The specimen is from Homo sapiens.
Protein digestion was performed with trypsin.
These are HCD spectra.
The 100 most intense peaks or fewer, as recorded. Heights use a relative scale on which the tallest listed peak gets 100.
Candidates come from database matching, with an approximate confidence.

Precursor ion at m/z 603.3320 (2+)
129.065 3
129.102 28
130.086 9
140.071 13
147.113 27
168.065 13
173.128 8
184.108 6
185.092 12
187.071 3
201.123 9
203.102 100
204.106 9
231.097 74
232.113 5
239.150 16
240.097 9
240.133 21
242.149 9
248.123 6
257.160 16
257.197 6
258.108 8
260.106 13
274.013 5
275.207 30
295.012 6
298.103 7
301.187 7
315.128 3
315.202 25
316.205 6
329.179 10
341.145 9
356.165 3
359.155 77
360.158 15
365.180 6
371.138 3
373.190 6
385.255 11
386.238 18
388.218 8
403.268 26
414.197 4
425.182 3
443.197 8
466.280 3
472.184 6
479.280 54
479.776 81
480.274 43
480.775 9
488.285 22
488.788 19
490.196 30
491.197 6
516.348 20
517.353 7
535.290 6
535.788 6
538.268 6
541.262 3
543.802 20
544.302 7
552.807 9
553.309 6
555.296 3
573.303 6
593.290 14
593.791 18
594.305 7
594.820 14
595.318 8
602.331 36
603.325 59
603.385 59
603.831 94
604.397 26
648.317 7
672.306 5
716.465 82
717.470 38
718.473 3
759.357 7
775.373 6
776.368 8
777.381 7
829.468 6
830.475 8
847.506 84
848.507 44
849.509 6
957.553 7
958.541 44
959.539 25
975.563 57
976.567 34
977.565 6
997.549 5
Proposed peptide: TEQMISIQKK - secure
PTMs: none
Calculated mass: 1204.6486 Da
Precursor error: +0.7 ppm
Matched intensity: 70%
Protein match: Ephexin-1 (NGEF, Q8N5V2)
Protein positions: 464-473
Organism: Homo sapiens
Precursor neutral mass: 1204.649 Da
Residues whose order the peaks leave open: I5-S6
Annotation: 129.102 (y1-H2O), 130.086 (y1-NH3), 147.113 (y1), 173.128 (internal IS-CO), 201.123 (internal IS), 203.102 (a2), 204.106 (a2 isotope), 231.097 (b2), 232.113 (internal QM-CO), 240.097 (internal EQ-H2O), 242.149 (internal IQ), 257.160 (internal QK), 257.197 (y2-H2O), 258.108 (internal EQ), 260.106 (internal QM), 275.207 (y2), 329.179 (internal SIQ), 341.145 (b3-H2O), 359.155 (b3), 360.158 (b3 isotope), 373.190 (internal QMI), 385.255 (y3-H2O), 386.238 (y3-NH3), 403.268 (y3), 472.184 (b4-H2O), 479.280 (y8-H2O 2+), 479.776 (y8-NH3 2+), 480.274 (y8-NH3 2+ isotope), 480.775 (y8-NH3 2+ 2nd isotope), 488.285 (y8 2+), 488.788 (y8 2+ isotope), 490.196 (b4), 491.197 (b4 isotope), 516.348 (y4), 517.353 (y4 isotope), 543.802 (y9-H2O 2+), 544.302 (y9-H2O 2+ isotope), 552.807 (y9 2+), 553.309 (y9 2+ isotope), 594.820 (prec-NH3 2+), 595.318 (prec-NH3 2+ isotope), 672.306 (b6-H2O), 716.465 (y6), 717.470 (y6 isotope), 718.473 (y6 2nd isotope), 830.475 (y7-NH3), 847.506 (y7), 848.507 (y7 isotope), 849.509 (y7 2nd isotope), 957.553 (y8-H2O), 958.541 (y8-NH3), 959.539 (y8-NH3 isotope), 975.563 (y8), 976.567 (y8 isotope), 977.565 (y8 2nd isotope)
Probably mixed in: QGELQQMSGPK/2 at m/z 601.79, with 301.187 (y3), 315.128 (b3), 388.218 (y4), 775.373 (y7)